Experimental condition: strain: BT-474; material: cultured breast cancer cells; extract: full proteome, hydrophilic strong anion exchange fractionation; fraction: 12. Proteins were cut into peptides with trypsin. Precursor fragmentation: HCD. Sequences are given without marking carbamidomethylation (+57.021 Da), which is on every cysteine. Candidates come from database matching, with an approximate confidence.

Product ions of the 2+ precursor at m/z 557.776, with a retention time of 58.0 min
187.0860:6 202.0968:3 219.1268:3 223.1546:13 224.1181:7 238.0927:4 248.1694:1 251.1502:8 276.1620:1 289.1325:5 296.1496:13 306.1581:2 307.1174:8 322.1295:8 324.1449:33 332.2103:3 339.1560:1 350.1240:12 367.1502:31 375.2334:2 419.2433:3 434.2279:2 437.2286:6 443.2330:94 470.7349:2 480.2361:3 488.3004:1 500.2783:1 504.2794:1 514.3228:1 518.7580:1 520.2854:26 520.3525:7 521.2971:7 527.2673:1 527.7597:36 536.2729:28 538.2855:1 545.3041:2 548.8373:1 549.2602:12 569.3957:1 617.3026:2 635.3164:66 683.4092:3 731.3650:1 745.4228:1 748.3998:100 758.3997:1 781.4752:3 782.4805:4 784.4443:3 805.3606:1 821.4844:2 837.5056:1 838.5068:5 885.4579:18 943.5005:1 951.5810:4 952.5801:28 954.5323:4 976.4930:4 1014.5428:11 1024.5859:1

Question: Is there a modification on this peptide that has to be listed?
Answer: Yep: carbamylation on the N-terminus.

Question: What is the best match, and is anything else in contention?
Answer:
#1 (+43.01)-WHIDTIMR	0.99

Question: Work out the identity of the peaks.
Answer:
* 748.3998 = y6
* 443.2330 = y7++
* 635.3164 = y5
* 367.1502 = b2
* 520.2854 = y4
* 885.4579 = y7
* 223.1546 = int HI-CO
* 549.2602 = precursor-NH3++
* 251.1502 = int HI
* 289.1325 = y2-NH3
* 202.0968 = a1
* 419.2433 = y3
* 480.2361 = b3
* 617.3026 = y5-H2O
* 306.1581 = y2
* 434.2279 = y7-H2O++
* 339.1560 = a2

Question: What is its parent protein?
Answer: AP-1 complex subunit gamma-1 (AP1G1, O43747), residues 417 to 424.

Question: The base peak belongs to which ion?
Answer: Assignment for m/z 748.3998: y6, i.e. the last 6 residues (IDTIMR), charge 1+.

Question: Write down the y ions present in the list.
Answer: y2, y3, y4, y5, y6 and y7.

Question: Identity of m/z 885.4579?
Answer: m/z 885.4579 = y7; the last 7 residues (HIDTIMR), charge 1+.